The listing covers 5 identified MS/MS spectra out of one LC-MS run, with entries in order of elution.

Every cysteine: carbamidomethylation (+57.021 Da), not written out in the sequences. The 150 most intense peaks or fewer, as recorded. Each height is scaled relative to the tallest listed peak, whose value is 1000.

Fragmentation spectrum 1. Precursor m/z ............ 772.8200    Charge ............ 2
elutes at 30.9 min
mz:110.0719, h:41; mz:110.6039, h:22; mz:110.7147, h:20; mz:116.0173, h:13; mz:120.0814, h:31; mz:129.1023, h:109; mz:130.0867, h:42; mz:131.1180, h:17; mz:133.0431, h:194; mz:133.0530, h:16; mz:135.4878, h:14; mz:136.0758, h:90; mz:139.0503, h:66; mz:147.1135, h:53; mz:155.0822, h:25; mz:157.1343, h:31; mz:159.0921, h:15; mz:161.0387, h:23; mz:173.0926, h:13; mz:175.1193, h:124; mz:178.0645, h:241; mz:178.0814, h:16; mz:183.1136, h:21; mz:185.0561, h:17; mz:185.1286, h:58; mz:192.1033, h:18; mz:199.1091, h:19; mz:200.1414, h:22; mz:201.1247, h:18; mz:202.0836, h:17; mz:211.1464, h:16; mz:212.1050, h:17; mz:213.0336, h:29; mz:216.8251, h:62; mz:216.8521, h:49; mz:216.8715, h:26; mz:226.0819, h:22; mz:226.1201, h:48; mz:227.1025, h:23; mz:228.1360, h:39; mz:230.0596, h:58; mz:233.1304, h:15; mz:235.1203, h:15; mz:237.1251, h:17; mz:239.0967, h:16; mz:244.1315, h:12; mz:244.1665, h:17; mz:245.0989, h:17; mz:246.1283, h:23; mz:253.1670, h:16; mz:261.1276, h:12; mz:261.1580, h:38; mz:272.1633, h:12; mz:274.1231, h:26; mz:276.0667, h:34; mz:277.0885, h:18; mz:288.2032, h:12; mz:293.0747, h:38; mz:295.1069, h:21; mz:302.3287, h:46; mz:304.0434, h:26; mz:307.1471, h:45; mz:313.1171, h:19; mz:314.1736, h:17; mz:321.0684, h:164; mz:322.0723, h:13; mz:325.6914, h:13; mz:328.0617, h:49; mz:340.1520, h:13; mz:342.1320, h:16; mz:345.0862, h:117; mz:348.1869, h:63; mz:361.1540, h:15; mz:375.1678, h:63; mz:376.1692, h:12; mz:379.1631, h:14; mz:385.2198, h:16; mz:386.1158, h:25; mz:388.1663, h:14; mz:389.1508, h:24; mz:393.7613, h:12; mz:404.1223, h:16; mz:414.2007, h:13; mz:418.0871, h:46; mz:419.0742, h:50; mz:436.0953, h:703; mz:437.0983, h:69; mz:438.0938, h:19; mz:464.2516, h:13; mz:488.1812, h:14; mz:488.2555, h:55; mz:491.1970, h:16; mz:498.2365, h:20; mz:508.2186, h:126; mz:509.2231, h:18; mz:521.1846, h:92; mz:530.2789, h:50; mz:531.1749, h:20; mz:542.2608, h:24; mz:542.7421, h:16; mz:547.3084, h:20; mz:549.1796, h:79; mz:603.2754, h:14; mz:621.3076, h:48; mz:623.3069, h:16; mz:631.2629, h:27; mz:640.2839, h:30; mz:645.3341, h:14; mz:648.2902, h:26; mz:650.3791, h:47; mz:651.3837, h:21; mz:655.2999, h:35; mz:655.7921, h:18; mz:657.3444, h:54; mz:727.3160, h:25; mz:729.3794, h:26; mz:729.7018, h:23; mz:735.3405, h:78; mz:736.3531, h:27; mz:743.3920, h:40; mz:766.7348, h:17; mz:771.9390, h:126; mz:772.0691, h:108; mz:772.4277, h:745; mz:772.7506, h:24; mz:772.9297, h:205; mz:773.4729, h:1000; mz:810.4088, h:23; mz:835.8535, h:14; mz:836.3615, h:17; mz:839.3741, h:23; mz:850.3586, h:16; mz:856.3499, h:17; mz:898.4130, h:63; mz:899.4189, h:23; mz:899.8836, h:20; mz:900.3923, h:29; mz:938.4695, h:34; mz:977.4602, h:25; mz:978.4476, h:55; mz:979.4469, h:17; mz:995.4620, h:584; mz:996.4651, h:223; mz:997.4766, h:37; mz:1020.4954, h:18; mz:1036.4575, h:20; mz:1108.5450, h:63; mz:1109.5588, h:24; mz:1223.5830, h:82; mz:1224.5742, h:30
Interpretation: CCDLPYNLCSNK at M+1 (near certain, 99%)
Assigned peaks:
- y1-H2O+, 129.1023
- y1-NH3+, 130.0867
- a1+, 133.0431
- imm(Y), 136.0758
- y1+, 147.1135
- int. NL-CO, 200.1414
- int. SN, 202.0836
- int. LP, 211.1464
- int. NL, 228.1360
- y2-NH3+, 244.1315
- int. LC-CO, 246.1283
- y2+, 261.1580
- int. LC, 274.1231
- int. CD, 276.0667
- a2+, 293.0747
- b2+, 321.0684
- b2+ isotope, 322.0723
- y3+, 348.1869
- int. LCS, 361.1540
- int. PYN, 375.1678
- int. PYN isotope, 376.1692
- int. NLC, 388.1663
- int. CDL, 389.1508
- b3-H2O+, 418.0871
- b3+, 436.0953
- b3+ isotope, 437.0983
- y4-NH3+, 491.1970
- y8++, 498.2365
- y4+, 508.2186
- y4+ isotope, 509.2231
- a4+, 521.1846
- b4-H2O+, 531.1749
- b4+, 549.1796
- y10-H2O++, 603.2754
- y5+, 621.3076
- y6+, 735.3405
- y7+, 898.4130
- y7+ isotope, 899.4189
- y8-H2O+, 977.4602
- y8-NH3+, 978.4476
- y8-NH3+ isotope, 979.4469
- y8+, 995.4620
- y8+ isotope, 996.4651
- y8+ 2nd isotope, 997.4766
- y9+, 1108.5450
- y10+, 1223.5830

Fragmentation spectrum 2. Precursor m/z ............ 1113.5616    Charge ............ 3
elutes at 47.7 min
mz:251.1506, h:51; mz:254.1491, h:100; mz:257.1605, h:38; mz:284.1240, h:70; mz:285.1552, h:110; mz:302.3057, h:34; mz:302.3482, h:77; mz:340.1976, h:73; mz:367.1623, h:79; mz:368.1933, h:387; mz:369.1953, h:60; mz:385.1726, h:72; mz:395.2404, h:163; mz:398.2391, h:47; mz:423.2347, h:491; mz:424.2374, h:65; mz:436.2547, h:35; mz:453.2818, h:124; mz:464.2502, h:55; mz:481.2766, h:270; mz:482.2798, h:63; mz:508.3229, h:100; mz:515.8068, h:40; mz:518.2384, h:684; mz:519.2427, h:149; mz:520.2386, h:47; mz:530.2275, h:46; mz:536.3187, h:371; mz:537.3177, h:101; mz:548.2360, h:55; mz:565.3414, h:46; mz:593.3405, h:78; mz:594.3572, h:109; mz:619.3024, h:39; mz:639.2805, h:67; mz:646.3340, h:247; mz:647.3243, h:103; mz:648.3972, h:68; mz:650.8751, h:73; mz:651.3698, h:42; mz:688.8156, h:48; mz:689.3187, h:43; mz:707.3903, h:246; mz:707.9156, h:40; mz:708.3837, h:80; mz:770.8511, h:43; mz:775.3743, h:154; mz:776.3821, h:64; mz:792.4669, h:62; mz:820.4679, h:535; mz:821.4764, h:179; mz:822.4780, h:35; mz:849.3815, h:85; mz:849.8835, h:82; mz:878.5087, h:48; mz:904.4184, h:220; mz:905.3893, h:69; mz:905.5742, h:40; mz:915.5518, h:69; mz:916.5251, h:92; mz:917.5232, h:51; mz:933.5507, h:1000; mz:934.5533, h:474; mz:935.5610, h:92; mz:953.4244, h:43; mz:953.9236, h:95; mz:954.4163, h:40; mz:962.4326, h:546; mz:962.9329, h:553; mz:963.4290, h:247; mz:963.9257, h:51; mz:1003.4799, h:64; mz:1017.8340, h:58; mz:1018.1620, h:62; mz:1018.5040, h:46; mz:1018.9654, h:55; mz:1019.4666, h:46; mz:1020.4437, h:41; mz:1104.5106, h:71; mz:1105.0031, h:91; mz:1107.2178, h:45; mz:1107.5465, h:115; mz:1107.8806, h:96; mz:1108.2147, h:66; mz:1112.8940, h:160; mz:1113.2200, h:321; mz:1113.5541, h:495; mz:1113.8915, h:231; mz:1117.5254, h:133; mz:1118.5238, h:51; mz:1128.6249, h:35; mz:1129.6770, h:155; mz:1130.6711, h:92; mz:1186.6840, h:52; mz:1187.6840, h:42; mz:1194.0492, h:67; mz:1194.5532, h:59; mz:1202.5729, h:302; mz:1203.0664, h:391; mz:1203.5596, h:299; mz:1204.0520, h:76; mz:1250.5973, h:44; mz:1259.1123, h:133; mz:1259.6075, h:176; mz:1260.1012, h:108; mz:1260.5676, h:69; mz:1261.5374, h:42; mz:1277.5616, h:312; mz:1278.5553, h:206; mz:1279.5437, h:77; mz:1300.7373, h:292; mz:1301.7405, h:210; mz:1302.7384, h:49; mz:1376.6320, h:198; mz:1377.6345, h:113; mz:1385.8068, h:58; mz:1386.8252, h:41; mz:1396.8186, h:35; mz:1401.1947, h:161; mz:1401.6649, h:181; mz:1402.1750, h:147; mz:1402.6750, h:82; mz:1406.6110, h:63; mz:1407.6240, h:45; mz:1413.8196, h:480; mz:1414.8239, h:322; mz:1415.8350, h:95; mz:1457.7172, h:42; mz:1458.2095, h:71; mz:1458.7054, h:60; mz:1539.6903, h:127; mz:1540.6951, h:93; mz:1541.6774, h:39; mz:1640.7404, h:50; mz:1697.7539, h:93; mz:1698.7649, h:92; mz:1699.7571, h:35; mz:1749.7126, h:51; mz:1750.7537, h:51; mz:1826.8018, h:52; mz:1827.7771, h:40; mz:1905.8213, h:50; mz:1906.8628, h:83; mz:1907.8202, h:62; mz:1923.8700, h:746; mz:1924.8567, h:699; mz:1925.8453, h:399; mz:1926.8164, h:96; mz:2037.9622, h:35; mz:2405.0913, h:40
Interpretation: ATLHIGNILPVGNIPEGTYVCNVEEKPMDR at M+2 (near certain, 99%)
Assigned peaks:
- int. LH, 251.1506
- int. PVG, 254.1491
- int. PEG, 284.1240
- int. IGN, 285.1552
- int. PVGN, 368.1933
- int. PVGN isotope, 369.1953
- int. PEGT, 385.1726
- a4+, 395.2404
- int. IGNI, 398.2391
- b4+, 423.2347
- b4+ isotope, 424.2374
- int. PVGNI, 481.2766
- int. PVGNI isotope, 482.2798
- a5+, 508.3229
- b10++, 515.8068
- y4+, 518.2384
- y4+ isotope, 519.2427
- b5+, 536.3187
- b5+ isotope, 537.3177
- int. PEGTY, 548.2360
- b11++, 565.3414
- b6+, 593.3405
- y10++, 639.2805
- y5+, 646.3340
- b13++, 650.8751
- y11++, 688.8156
- y11++ isotope, 689.3187
- b7+, 707.3903
- y6+, 775.3743
- y6+ isotope, 776.3821
- a8+, 792.4669
- b8+, 820.4679
- b8+ isotope, 821.4764
- b8+ 2nd isotope, 822.4780
- y14++, 849.3815
- y14++ isotope, 849.8835
- y7+, 904.4184
- y15-NH3++, 905.3893
- b9-H2O+, 915.5518
- b9-NH3+, 916.5251
- b9-NH3+ isotope, 917.5232
- b9+, 933.5507
- b9+ isotope, 934.5533
- b9+ 2nd isotope, 935.5610
- y16-H2O++, 953.4244
- y16-NH3++, 953.9236
- y16++, 962.4326
- y16++ isotope, 962.9329
- y16++ 2nd isotope, 963.4290
- y16++ 3rd isotope, 963.9257
- y8+, 1003.4799
- y27+++, 1017.8340
- y27+++ isotope, 1018.1620
- y27+++ 2nd isotope, 1018.5040
- y17++, 1018.9654
- y17++ isotope, 1019.4666
- y19++, 1104.5106
- y19++ isotope, 1105.0031
- prec-NH3+++, 1107.2178
- prec-NH3+++ isotope, 1107.5465
- prec-NH3+++ 2nd isotope, 1107.8806
- prec-NH3+++ 3rd isotope, 1108.2147
- prec+++, 1112.8940
- prec+++ isotope, 1113.2200
- prec+++ 2nd isotope, 1113.5541
- prec+++ 3rd isotope, 1113.8915
- y9+, 1117.5254
- y9+ isotope, 1118.5238
- b11+, 1129.6770
- b11+ isotope, 1130.6711
- b12+, 1186.6840
- b12+ isotope, 1187.6840
- y21-NH3++, 1194.0492
- y21-NH3++ isotope, 1194.5532
- y21++, 1202.5729
- y21++ isotope, 1203.0664
- y21++ 2nd isotope, 1203.5596
- y21++ 3rd isotope, 1204.0520
- y22-NH3++, 1250.5973
- y22++, 1259.1123
- y22++ isotope, 1259.6075
- y22++ 2nd isotope, 1260.1012
- y10+, 1277.5616
- y10+ isotope, 1278.5553
- b13+, 1300.7373
- b13+ isotope, 1301.7405
- b13+ 2nd isotope, 1302.7384
- y11+, 1376.6320
- y11+ isotope, 1377.6345
- b14-NH3+, 1396.8186
- y25++, 1401.1947
- b14+, 1413.8196
- b14+ isotope, 1414.8239
- b14+ 2nd isotope, 1415.8350
- y26++, 1457.7172
- y26++ isotope, 1458.2095
- y26++ 2nd isotope, 1458.7054
- y12+, 1539.6903
- y12+ isotope, 1540.6951
- y13+, 1640.7404
- y14+, 1697.7539
- y14+ isotope, 1698.7649
- y14+ 2nd isotope, 1699.7571
- y15+, 1826.8018
- y16-H2O+, 1905.8213
- y16-NH3+, 1906.8628
- y16+, 1923.8700

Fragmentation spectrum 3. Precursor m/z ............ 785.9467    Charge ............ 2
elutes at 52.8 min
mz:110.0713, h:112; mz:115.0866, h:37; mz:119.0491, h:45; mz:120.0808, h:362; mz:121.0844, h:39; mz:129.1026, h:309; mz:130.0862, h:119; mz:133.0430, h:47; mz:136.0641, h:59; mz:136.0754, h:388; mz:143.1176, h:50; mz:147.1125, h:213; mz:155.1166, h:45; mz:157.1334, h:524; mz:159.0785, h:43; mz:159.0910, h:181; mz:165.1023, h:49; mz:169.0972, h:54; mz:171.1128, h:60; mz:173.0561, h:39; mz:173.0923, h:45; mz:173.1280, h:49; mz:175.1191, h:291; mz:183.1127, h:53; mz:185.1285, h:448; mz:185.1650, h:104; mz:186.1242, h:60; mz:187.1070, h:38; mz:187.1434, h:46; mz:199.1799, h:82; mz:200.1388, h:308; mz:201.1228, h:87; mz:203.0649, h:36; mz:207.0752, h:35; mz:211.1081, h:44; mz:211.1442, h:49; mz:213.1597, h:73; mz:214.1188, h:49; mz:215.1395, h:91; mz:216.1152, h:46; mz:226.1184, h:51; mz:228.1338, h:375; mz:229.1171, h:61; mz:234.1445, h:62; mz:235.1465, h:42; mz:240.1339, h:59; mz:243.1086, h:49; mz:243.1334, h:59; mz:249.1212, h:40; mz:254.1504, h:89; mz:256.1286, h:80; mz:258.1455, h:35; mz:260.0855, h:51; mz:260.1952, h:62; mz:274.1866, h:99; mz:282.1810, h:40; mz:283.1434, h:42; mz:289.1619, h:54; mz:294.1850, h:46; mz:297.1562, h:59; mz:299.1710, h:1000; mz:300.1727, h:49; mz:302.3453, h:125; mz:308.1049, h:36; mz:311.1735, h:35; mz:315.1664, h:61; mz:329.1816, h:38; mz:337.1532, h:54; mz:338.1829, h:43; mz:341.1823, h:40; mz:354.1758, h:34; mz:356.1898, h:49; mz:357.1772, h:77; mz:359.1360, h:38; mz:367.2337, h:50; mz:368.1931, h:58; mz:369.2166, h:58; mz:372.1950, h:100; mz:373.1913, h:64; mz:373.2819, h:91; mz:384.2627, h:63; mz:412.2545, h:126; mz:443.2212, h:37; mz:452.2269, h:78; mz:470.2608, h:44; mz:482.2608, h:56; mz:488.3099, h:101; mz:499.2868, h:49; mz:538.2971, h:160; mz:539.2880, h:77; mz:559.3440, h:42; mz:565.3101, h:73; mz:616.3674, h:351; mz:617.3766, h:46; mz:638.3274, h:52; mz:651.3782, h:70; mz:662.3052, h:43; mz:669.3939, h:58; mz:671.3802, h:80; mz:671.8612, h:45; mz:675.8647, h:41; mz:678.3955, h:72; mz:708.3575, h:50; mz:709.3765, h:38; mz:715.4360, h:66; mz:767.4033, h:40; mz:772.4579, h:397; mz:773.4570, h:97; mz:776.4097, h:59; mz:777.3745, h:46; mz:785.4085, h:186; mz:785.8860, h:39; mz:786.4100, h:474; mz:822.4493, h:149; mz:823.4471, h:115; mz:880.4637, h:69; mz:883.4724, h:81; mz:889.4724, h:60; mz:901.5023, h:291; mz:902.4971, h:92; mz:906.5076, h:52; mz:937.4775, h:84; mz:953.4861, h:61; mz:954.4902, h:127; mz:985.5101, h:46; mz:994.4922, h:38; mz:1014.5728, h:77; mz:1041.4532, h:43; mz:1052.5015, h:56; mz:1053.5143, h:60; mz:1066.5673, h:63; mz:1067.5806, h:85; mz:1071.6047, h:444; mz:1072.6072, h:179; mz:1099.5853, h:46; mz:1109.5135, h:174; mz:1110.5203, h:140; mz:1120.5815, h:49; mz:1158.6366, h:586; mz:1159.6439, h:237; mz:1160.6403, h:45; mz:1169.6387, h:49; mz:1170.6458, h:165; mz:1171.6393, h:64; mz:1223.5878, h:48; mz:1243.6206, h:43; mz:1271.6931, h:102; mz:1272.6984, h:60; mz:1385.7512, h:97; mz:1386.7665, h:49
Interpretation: AINLSGLEGVGADLIK at M+1 (near certain, 99%)
Assigned peaks:
- y1-H2O+, 129.1026
- y1-NH3+, 130.0862
- int. GL-CO, 143.1176
- y1+, 147.1125
- a2+, 157.1334
- int. GL, 171.1128
- int. LS-CO, 173.1280
- int. LS-H2O, 183.1127
- b2+, 185.1285
- int. IN-CO, 200.1388
- int. LS, 201.1228
- int. GVG, 214.1188
- int. LE-CO, 215.1395
- int. IN, 228.1338
- int. DL, 229.1171
- int. LSG-H2O, 240.1339
- int. LE, 243.1334
- int. LSG, 258.1455
- y2+, 260.1952
- int. NLS-H2O, 297.1562
- b3+, 299.1710
- b3+ isotope, 300.1727
- int. NLS, 315.1664
- int. GLEG, 357.1772
- y3+, 373.2819
- a4+, 384.2627
- b4+, 412.2545
- b5-NH3+, 482.2608
- y4+, 488.3099
- b5+, 499.2868
- b6-H2O+, 538.2971
- b6-NH3+, 539.2880
- y5+, 559.3440
- y6+, 616.3674
- y6+ isotope, 617.3766
- b7-H2O+, 651.3782
- b7+, 669.3939
- y7+, 715.4360
- y8+, 772.4579
- y8+ isotope, 773.4570
- y9+, 901.5023
- y10+, 1014.5728
- y11+, 1071.6047
- y11+ isotope, 1072.6072
- y12+, 1158.6366
- y12+ isotope, 1159.6439
- y12+ 2nd isotope, 1160.6403
- y14+, 1385.7512
- y14+ isotope, 1386.7665

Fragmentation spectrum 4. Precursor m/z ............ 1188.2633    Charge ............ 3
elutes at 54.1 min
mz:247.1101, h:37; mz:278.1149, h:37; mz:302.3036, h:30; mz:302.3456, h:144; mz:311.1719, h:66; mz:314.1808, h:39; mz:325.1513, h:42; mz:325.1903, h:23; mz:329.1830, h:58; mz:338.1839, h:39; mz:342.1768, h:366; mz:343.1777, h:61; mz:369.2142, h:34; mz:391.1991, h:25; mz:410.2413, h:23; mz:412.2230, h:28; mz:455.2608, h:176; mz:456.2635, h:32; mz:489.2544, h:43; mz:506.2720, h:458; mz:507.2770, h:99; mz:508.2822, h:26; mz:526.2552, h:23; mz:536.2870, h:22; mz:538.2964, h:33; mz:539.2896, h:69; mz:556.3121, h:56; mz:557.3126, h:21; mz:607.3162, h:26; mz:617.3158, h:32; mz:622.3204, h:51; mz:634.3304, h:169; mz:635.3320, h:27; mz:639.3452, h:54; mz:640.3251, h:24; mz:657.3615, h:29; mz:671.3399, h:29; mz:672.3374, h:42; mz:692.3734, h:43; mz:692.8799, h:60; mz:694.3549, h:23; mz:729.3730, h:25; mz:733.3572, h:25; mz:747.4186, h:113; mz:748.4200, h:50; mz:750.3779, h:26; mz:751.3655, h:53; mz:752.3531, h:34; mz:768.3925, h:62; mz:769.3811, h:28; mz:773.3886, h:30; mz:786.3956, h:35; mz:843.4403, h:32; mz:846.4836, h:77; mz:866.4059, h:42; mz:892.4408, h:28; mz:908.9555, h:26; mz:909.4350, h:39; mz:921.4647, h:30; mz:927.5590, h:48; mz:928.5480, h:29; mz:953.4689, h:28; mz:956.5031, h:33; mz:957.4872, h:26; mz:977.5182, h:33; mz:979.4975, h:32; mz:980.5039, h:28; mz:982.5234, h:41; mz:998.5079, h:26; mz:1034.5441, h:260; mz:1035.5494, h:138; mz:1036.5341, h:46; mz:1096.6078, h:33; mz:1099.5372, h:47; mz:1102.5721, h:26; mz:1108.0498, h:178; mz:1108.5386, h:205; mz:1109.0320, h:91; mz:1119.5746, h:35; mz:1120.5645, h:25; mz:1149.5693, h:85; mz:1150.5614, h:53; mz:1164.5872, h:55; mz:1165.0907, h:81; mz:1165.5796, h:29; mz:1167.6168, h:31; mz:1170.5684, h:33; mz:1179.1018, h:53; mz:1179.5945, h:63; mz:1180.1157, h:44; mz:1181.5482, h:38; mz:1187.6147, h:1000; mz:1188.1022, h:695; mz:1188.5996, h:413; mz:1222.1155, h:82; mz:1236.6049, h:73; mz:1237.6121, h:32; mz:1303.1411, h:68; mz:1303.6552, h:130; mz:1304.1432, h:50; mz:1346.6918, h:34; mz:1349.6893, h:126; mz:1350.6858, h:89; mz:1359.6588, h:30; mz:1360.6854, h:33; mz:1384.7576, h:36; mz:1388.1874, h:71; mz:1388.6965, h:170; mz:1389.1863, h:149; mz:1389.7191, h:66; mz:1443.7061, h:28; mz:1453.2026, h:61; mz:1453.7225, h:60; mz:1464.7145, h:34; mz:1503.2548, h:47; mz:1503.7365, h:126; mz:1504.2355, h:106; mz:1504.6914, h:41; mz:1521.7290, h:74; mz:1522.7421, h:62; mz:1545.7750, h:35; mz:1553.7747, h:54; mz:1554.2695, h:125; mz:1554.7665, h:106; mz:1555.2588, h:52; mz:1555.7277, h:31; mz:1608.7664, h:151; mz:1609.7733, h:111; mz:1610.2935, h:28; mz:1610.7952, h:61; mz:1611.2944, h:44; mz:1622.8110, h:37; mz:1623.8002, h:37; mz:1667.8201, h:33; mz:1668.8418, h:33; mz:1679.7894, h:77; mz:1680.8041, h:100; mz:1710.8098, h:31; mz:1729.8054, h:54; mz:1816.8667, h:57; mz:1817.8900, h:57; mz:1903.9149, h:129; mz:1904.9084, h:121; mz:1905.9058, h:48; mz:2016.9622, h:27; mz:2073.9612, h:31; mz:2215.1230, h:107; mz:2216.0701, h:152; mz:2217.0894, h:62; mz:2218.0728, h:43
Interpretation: NLNLTTEGLYNLPTISHASGDLSDGMVLQPAYR at M+2 (very likely, 85%); or NLNLTTEGLYN[Deamidated]LPTISHASGDLSDGMVLQPAYR at M+1 (long shot, 10%)
A deamidated peptide is hard to tell from a heavier isotope of the unmodified one.
Assigned peaks under the best match:
- int. YN, 278.1149
- int. NLT-H2O, 311.1719
- a3+, 314.1808
- b3-NH3+, 325.1513
- int. NLT, 329.1830
- y2+, 338.1839
- b3+, 342.1768
- b3+ isotope, 343.1777
- int. LYN, 391.1991
- int. LQPA, 410.2413
- b4+, 455.2608
- b4+ isotope, 456.2635
- y4-NH3+, 489.2544
- y4+, 506.2720
- y4+ isotope, 507.2770
- y4+ 2nd isotope, 508.2822
- b5-H2O+, 538.2964
- b5-NH3+, 539.2896
- b5+, 556.3121
- b5+ isotope, 557.3126
- int. PTISHA, 607.3162
- y5-NH3+, 617.3158
- y5+, 634.3304
- y5+ isotope, 635.3320
- b6-H2O+, 639.3452
- b6-NH3+, 640.3251
- b6+, 657.3615
- y6+, 747.4186
- y6+ isotope, 748.4200
- y14-H2O++, 752.3531
- b7-H2O+, 768.3925
- b7-NH3+, 769.3811
- b7+, 786.3956
- y7+, 846.4836
- b9+, 956.5031
- y8+, 977.5182
- y9+, 1034.5441
- y9+ isotope, 1035.5494
- y21-NH3++, 1099.5372
- y21++, 1108.0498
- b10+, 1119.5746
- y10+, 1149.5693
- y22++, 1164.5872
- y22++ isotope, 1165.0907
- y11+, 1236.6049
- y11+ isotope, 1237.6121
- y24++, 1303.1411
- b12+, 1346.6918
- y12+, 1349.6893
- y12+ isotope, 1350.6858
- y25++, 1359.6588
- y26++, 1388.1874
- y26++ isotope, 1388.6965
- y26++ 2nd isotope, 1389.1863
- y27-H2O++, 1443.7061
- y13+, 1464.7145
- y28++, 1503.2548
- y14-H2O+, 1503.7365
- y14-NH3+, 1504.6914
- y14+, 1521.7290
- y14+ isotope, 1522.7421
- y29++, 1553.7747
- y29++ isotope, 1554.2695
- y29++ 2nd isotope, 1554.7665
- y29++ 3rd isotope, 1555.2588
- y15+, 1608.7664
- y15+ isotope, 1609.7733
- y16+, 1679.7894
- y16+ isotope, 1680.8041
- y17+, 1816.8667
- y18+, 1903.9149
- y18+ isotope, 1904.9084
- y18+ 2nd isotope, 1905.9058
- y19+, 2016.9622
- y21+, 2215.1230

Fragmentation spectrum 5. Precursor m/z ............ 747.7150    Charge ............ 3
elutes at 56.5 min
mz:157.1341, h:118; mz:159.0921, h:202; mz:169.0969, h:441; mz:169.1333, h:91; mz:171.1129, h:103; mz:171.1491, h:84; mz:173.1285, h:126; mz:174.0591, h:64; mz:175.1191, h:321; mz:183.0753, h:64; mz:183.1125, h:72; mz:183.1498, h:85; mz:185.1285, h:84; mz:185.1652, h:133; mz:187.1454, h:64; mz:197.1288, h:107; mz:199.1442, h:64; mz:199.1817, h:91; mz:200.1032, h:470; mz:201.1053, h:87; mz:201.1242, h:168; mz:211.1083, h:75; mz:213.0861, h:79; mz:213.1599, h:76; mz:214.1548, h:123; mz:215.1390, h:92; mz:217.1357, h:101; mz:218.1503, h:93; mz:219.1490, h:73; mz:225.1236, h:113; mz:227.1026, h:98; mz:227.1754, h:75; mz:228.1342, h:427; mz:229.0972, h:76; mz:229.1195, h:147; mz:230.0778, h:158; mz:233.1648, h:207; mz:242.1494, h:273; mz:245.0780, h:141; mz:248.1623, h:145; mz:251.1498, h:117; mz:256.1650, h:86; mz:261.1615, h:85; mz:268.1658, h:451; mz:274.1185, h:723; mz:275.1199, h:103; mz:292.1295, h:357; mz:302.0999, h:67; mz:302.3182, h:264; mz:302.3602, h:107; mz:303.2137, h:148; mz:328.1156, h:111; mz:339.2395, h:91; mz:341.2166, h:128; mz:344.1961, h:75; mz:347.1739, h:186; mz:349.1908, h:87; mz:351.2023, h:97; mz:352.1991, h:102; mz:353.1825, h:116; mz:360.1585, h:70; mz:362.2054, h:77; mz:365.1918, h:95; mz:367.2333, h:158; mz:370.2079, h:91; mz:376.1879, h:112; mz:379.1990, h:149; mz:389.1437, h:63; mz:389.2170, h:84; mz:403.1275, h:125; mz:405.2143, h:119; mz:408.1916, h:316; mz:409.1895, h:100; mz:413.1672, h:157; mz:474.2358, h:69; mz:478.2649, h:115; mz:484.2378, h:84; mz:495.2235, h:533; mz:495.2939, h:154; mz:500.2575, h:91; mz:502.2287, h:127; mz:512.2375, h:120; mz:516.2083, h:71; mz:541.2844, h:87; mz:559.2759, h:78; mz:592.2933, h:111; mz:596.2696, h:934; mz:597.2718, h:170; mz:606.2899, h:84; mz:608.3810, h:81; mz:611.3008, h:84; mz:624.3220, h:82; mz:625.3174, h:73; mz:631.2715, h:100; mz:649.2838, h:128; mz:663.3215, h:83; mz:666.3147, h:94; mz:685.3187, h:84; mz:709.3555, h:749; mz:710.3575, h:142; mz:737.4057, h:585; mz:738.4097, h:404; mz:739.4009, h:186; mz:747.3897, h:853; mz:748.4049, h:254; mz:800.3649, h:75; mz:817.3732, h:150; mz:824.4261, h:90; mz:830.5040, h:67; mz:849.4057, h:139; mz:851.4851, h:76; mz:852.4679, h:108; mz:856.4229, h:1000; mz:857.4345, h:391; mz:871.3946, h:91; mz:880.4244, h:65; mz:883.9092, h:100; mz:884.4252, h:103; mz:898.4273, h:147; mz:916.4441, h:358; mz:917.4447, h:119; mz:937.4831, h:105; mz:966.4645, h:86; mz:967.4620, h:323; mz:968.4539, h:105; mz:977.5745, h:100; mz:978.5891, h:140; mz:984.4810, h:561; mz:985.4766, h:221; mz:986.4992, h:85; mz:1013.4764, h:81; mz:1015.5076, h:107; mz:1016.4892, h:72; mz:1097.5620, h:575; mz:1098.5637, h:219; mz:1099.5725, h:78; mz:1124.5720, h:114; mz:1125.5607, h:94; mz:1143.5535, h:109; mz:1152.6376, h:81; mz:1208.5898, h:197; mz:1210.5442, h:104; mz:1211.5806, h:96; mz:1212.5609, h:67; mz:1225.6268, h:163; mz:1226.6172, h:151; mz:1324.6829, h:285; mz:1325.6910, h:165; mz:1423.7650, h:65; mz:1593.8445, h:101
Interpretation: GSFLDEPAVVQLQFITSCTK at M+1 (near certain, 99%)
Assigned peaks:
- int. PA, 169.0969
- int. AV, 171.1129
- int. VV-CO, 171.1491
- int. IT-CO, 187.1454
- int. IT-H2O, 197.1288
- int. VV, 199.1442
- int. LD-CO, 201.1242
- int. QL-CO, 214.1548
- int. IT, 215.1390
- int. EP, 227.1026
- int. VQ, 228.1342
- int. LD, 229.1195
- int. FL-CO, 233.1648
- int. QL, 242.1494
- int. DE, 245.0780
- y2+, 248.1623
- int. FL, 261.1615
- int. PAV, 268.1658
- b3-H2O+, 274.1185
- b3-H2O+ isotope, 275.1199
- b3+, 292.1295
- int. VQL, 341.2166
- int. FIT-H2O, 344.1961
- int. FIT, 362.2054
- int. PAVV, 367.2333
- int. QLQ, 370.2079
- int. FLD, 376.1879
- int. LQF, 389.2170
- b4+, 405.2143
- y3+, 408.1916
- int. DEPA, 413.1672
- y8-NH3++, 484.2378
- y4+, 495.2235
- int. PAVVQ, 495.2939
- b5-H2O+, 502.2287
- y5+, 596.2696
- y5+ isotope, 597.2718
- int. PAVVQL, 608.3810
- b6-H2O+, 631.2715
- b6+, 649.2838
- y6+, 709.3555
- y6+ isotope, 710.3575
- b8+, 817.3732
- y7+, 856.4229
- b9-H2O+, 898.4273
- b9+, 916.4441
- b9+ isotope, 917.4447
- y8-H2O+, 966.4645
- y8-NH3+, 967.4620
- y8+, 984.4810
- y8+ isotope, 985.4766
- b10+, 1015.5076
- y9+, 1097.5620
- y9+ isotope, 1098.5637
- y9+ 2nd isotope, 1099.5725
- b11-H2O+, 1125.5607
- y10-NH3+, 1208.5898
- y10+, 1225.6268
- y11+, 1324.6829
- y11+ isotope, 1325.6910
- y12+, 1423.7650

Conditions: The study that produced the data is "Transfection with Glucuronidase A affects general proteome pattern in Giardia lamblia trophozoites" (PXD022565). The sample was prepared from Giardia duodenalis assemblage B. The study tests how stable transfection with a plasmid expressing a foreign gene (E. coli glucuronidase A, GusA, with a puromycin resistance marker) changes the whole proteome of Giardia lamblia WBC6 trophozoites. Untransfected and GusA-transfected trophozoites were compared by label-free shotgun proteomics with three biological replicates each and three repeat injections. Recorded for this sample: strain: WBC6; material: trophozoites; genotype: wild type (untransfected); medium: modified TYI-S-33. The enzyme used for digestion was trypsin. Run on Q Exactive HF, fragmented with HCD.